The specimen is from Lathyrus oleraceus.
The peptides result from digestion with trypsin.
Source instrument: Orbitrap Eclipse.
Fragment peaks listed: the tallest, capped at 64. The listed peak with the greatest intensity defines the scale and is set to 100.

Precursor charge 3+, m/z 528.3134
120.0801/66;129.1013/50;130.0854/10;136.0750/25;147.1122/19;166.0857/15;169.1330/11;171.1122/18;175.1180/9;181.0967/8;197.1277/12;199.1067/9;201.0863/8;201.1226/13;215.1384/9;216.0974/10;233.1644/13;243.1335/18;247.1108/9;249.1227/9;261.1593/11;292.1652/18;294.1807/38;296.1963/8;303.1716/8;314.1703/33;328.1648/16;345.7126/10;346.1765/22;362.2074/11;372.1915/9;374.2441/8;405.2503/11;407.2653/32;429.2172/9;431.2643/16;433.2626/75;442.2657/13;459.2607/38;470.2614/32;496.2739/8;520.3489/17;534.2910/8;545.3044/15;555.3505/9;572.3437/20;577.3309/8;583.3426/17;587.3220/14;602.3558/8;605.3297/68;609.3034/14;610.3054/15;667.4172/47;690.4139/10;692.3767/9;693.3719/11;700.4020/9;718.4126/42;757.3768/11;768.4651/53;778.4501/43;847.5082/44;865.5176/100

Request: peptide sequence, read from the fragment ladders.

Precursor (3+) at m/z 528.3134: neutral mass 1581.918 Da.

y series, C-terminal end first, starting from the mass of water plus a proton (19.018):
y1 147.1122: +128.0944 = K
y2 294.1807: +147.0685 = F
y3 407.2653: +113.0846 = L/I
y4 520.3489: +113.0836 = L/I
y5 667.4172: +147.0683 = F
y6 768.4651: +101.0479 = T
y7 865.5176: +97.0525 = P
Delta mass, final y ion to intact peptide (MH+): 717.41 = a gap, not read here

b ladder, read from the N-terminal end, beginning with a proton (1.007):
b2 292.1652: +291.1579 = tentatively K + Y, order unknown
b3 405.2503: +113.0851 = L/I
b4 534.2910: +129.0407 = E
b5 605.3297: +71.0387 = A
b6 718.4126: +113.0829 = L/I

The steps fix [291.1579 Da]LEALPTFLLFK, where a mass stands for residues that they leave open. Each L may be isoleucine.

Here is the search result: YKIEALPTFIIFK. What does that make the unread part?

291.1579 = YK (calculated 291.158)
Calculated mass 1581.917 Da; observed 1581.918 Da.

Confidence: high, 99%
Annotated peaks:
120.0801 → imm(F)
129.1013 → y1-H2O
130.0854 → y1-NH3
136.0750 → imm(Y)
147.1122 → y1
171.1122 → PT-CO internal
181.0967 → PT-H2O internal
199.1067 → PT internal
201.0863 → EA internal
215.1384 → IE-CO internal
233.1644 → FI-CO internal
243.1335 → IE internal
249.1227 → TF internal
261.1593 → FI internal
292.1652 → b2
294.1807 → y2
303.1716 → b5^2+
314.1703 → IEA internal
328.1648 → PTF-H2O internal
346.1765 → PTF internal
362.2074 → TFI internal
374.2441 → FII internal
405.2503 → b3
407.2653 → y3
433.2626 → y7^2+
442.2657 → KIEA internal
459.2607 → LPTF internal
520.3489 → y4
534.2910 → b4
572.3437 → PTFII internal
577.3309 → a5
587.3220 → b5-H2O
605.3297 → b5
667.4172 → y5
690.4139 → a6
700.4020 → b6-H2O
718.4126 → b6
768.4651 → y6
847.5082 → y7-H2O
865.5176 → y7